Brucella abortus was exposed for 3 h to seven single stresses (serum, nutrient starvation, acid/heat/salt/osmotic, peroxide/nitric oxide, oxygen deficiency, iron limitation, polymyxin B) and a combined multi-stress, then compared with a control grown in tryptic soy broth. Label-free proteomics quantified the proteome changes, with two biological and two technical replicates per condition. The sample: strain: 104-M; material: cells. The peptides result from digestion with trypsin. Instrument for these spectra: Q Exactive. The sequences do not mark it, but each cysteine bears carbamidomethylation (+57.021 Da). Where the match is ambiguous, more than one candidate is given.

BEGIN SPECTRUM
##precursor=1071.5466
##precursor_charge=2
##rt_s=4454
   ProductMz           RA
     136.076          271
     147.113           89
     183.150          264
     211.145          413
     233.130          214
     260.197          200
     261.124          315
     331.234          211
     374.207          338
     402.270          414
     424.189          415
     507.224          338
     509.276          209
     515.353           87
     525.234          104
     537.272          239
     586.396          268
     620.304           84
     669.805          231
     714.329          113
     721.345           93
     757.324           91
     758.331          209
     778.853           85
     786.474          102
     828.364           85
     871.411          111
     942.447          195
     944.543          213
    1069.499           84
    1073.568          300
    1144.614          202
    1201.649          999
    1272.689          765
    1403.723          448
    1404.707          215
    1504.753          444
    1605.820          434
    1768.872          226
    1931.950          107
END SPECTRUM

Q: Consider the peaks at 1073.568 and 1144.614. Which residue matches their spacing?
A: With a residue mass of 71.037, alanine (A) matches the gap of 71.046.

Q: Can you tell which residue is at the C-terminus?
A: Lysine [K].

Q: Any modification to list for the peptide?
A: None.

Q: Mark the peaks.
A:
Imm-Y 136.076
y1 147.113
a2 183.150
b2 211.145
internal PY-CO 233.130
y2 260.197
internal PY 261.124
y3 331.234
b3 374.207
y4 402.270
internal PYY 424.189
a4 509.276
y5 515.353
internal PYYT 525.234
b4 537.272
y6 586.396
b5-H2O 620.304
b6-H2O 721.345
internal PYYTTM 757.324
y8 786.474
y10 944.543
b10 1069.499
y11 1073.568
y12 1144.614
y13 1201.649
y14 1272.689
y15 1403.723
y16 1504.753
y17 1605.820
y18 1768.872
y19 1931.950

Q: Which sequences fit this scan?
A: LPYYTTMAGAESAAEAIAALK
Confidence: confident, 99%

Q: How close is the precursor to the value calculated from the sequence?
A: The calculated value is m/z 1071.5430, and the resulting error is +3.4 ppm.

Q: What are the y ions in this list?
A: y1, y2, y3, y4, y5, y6, y8, y10, y11, y12, y13, y14, y15, y16, y17, y18 and y19.

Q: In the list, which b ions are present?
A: b2, b3, b4 and b10.